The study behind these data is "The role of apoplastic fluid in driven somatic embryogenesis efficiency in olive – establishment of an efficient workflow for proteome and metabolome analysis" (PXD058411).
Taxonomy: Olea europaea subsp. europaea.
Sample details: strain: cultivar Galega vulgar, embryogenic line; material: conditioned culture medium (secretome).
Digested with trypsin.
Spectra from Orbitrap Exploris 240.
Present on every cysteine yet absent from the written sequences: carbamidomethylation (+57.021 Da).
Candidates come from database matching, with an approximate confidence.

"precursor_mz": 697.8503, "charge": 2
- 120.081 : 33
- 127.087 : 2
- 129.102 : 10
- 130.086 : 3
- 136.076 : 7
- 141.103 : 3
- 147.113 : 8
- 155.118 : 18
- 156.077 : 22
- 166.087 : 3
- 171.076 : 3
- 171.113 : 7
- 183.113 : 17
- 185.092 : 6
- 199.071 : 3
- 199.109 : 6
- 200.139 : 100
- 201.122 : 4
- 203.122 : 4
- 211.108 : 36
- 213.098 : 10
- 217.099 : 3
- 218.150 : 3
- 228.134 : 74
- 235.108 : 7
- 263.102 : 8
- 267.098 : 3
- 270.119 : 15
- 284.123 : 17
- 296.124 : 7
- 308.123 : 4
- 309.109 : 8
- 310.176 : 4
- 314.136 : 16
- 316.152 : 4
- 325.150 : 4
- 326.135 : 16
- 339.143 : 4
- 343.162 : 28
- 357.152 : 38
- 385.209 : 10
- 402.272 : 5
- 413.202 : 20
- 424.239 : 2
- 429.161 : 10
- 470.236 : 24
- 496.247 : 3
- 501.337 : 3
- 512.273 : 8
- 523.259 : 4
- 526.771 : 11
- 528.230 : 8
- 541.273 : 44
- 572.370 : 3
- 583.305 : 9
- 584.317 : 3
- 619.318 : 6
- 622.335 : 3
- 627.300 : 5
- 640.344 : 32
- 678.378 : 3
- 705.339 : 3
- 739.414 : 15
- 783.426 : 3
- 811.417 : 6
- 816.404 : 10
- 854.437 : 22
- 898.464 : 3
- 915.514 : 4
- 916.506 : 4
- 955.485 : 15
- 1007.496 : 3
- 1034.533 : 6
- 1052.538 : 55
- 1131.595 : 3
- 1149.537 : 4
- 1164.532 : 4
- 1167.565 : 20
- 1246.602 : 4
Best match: NLDPTDVVALSGGH [high]
Molecular formula: C59H95N17O22
Precursor mass error: +1.6 ppm
Explained intensity: 71%
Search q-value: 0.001
Stretches of unproven order: N1-L2, T5-D6
Annotated peaks: 156.077 = y1, 171.113 = VA internal, 183.113 = LS-H2O internal, 199.109 = PT internal, 200.139 = a2, 201.122 = LS internal, 211.108 = b2-NH3, 213.098 = y2, 228.134 = b2, 270.119 = y3, 296.124 = DPT-H2O internal, 314.136 = DPT internal, 316.152 = TDV internal, 325.150 = b3-H2O, 326.135 = b3-NH3, 339.143 = y4-H2O, 343.162 = b3, 357.152 = y4, 385.209 = DVVA internal, 413.202 = PTDV internal, 429.161 = DPTD internal, 470.236 = y5, 512.273 = PTDVV internal, 526.771 = y11 2+, 541.273 = y6, 583.305 = PTDVVA internal, 622.335 = y7-H2O, 640.344 = y7, 739.414 = y8, 955.485 = y10, 1034.533 = y11-H2O, 1052.538 = y11, 1167.565 = y12